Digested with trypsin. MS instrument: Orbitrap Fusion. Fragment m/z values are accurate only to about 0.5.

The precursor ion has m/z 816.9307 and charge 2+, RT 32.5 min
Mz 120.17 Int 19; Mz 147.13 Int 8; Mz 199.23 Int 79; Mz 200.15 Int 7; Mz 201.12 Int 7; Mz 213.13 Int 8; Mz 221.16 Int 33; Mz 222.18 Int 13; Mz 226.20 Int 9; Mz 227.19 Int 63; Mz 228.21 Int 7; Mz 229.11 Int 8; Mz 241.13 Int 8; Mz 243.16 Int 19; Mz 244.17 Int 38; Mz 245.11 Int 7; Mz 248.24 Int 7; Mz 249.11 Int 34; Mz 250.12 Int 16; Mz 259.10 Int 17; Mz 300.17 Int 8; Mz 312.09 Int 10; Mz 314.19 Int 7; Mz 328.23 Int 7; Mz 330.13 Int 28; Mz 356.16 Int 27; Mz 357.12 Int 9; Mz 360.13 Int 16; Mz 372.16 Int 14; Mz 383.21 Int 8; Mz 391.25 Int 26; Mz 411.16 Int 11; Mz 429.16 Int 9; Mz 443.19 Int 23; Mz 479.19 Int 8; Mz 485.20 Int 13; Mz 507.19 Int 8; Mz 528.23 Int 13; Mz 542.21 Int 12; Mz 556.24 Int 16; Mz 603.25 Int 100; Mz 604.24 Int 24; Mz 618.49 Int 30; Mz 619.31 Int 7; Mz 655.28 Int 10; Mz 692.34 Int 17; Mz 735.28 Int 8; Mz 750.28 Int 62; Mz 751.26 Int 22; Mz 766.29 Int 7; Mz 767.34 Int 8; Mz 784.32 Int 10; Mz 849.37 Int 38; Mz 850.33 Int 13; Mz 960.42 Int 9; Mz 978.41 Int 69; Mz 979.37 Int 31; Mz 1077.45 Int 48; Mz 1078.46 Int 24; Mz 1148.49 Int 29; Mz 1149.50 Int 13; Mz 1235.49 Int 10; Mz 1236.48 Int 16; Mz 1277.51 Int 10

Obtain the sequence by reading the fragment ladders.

In neutral form, the 2+ precursor at m/z 816.9307 has a mass of 1631.847 Da.

y ladder, read from the C-terminal end, beginning with water plus a proton (19.018):
y1 147.13: +128.11 = K/Q
y2 244.17: +97.04 = P
y3 391.25: +147.08 = F
y5 603.25: +212.00 = a gap consistent with D + P, or L/I + V
y6 750.28: +147.03 = F
y7 849.37: +99.09 = V
y8 978.41: +129.04 = E
y9 1077.45: +99.04 = V
y10 1148.49: +71.04 = A
y11 1277.51: +129.02 = E
Gap between the last y ion and the whole peptide (MH+): 355.34 = a stretch of undetermined residues

b ions, from the N-terminus, starting at a proton (1.007):
b2 227.19: +226.18 = a gap consistent with E + P, or L/I + L/I
b3 356.16: +128.97 = E
b4 485.20: +129.04 = E
b5 556.24: +71.04 = A
b6 655.28: +99.04 = V
b7 784.32: +129.04 = E

So far the sequence reads [226.18 Da]EEAVEVF[212.00 Da]FP(K/Q), with masses in place of the unread parts.

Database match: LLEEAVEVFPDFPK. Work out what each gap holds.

Gap 226.18 -> LL (226.168)
Gap 212.00 -> PD (212.080)
Its calculated mass is 1631.845 Da, and the precursor gives 1631.847.

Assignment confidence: near certain
Peak assignments: y_1 (147.13), y_2 (244.17), y_3 (391.25), y_5 (603.25), y_6 (750.28), y_7 (849.37), y_8 (978.41), y_9 (1077.45), y_10 (1148.49), y_11 (1277.51), b_2 (227.19), b_3 (356.16), b_4 (485.20), b_5 (556.24), b_6 (655.28), b_7 (784.32), y_8-H2O (960.42), b_7-H2O (766.29), a_2 (199.23), a_3 (328.23), a_5 (528.23), b_3 iso1 (357.12), y_5 iso1 (604.24), y_6 iso1 (751.26), y_7 iso1 (850.33), y_8 iso1 (979.37), y_9 iso1 (1078.46), y_10 iso1 (1149.50)